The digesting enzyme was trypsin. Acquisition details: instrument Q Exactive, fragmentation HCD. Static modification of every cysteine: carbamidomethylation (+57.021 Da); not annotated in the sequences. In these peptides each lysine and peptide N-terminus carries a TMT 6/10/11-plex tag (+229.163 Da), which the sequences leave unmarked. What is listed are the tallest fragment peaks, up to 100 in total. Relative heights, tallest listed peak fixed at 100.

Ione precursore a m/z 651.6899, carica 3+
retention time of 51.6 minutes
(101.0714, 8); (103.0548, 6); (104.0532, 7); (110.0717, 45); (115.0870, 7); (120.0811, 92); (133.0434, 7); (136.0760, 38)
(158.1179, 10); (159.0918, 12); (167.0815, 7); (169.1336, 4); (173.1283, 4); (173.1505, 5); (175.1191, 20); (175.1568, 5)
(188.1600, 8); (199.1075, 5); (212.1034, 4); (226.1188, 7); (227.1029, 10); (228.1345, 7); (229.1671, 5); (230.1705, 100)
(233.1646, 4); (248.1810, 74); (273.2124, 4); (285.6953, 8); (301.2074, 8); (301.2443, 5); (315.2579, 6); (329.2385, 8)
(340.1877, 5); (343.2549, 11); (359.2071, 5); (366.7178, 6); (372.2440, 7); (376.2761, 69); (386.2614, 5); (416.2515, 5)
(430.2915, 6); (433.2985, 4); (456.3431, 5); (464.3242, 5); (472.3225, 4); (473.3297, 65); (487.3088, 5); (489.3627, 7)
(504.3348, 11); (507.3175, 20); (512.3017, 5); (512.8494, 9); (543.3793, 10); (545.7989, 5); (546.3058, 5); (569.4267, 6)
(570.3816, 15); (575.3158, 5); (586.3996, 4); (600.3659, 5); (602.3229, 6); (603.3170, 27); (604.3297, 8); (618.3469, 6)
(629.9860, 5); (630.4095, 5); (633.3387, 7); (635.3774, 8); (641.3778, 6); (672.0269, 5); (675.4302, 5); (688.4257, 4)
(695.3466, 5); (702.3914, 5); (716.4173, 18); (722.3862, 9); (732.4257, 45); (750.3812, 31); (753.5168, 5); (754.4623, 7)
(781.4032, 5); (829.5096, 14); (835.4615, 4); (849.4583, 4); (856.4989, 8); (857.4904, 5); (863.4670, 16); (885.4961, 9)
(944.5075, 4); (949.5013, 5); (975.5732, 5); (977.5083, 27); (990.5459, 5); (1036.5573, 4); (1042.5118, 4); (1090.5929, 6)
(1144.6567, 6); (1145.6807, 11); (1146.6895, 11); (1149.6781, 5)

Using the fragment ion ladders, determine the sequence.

For the precursor at m/z 651.6899 in charge state 3+, the neutral mass is 1952.048 Da.

Reading the y ions from the C-terminus, with water plus a proton (19.018) as the start:
y1 376.2761: +357.2583 = K(+229.16)
y2 507.3175: +131.0414 = M
y3 635.3774: +128.0599 = Q
y4 732.4257: +97.0483 = P
What remains between the final y ion and the whole peptide (MH+)? 1220.63 = an open gap

Stepping through the b ions from the N-terminus, beginning from a proton (1.007):
b1 329.2385: +328.2312 = V with the terminal +229.16
b2 386.2614: +57.0229 = G
b4 603.3170: +217.0556 = a gap that could be C(+57.02) + G
b5 750.3812: +147.0642 = F
b6 863.4670: +113.0858 = L/I
b7 977.5083: +114.0413 = N
b8 1090.5929: +113.0846 = L/I

Across the two ladders, b 1090.5929 to the complement of y 732.4257: 131.04 = M

Partial sequence: VG(217.0556 Da)FLNLMPQMK. L stands for leucine or isoleucine, which have the same mass.

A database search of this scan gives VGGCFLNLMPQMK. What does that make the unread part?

217.0556 Da is GC(+57.02), whose residues add up to 217.052.
Peptide mass: 1952.045 Da (calculated).

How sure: almost certain
Ion assignments: 230.1705 -> tag ion, 120.0811 -> Imm-F, 376.2761 -> y1, 732.4257 -> y4, 750.3812 -> b5, 977.5083 -> b7, 603.3170 -> b4, 507.3175 -> y2, 863.4670 -> b6, 722.3862 -> a5, 329.2385 -> b1, 101.0714 -> Imm-Q, 635.3774 -> y3, 133.0434 -> Imm-C(cam), 104.0532 -> Imm-M, 366.7178 -> y4^2+, 1090.5929 -> b8, 618.3469 -> y3-NH3, 386.2614 -> b2, 575.3158 -> a4, 546.3058 -> y7^2+ iso1, 545.7989 -> y7^2+, 301.2443 -> a1